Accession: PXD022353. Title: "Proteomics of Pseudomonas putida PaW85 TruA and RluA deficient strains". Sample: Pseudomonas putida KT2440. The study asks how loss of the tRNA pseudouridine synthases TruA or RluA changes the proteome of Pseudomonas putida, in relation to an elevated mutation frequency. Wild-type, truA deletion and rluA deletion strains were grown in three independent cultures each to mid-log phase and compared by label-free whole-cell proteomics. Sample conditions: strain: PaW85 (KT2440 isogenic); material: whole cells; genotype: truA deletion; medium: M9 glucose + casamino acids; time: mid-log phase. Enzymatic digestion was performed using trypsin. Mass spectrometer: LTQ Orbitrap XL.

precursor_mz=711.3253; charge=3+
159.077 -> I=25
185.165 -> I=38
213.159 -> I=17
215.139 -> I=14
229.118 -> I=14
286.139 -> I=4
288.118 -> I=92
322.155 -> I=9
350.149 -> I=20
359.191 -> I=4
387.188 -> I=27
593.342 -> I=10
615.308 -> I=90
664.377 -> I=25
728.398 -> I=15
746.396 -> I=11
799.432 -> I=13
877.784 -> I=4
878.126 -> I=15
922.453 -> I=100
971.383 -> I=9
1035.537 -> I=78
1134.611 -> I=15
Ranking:
  YWIDYDDFSQALPQNEK | 45%
  YWIDYDDFSQAIPQNEK | 45%
These differ only by I and L, which have the same mass.
Peak identities, taking the likeliest candidate: 615.308 = y5 | 728.398 = y6 | 799.432 = y7 | 350.149 = b2 | 971.383 = b7 | 322.155 = a2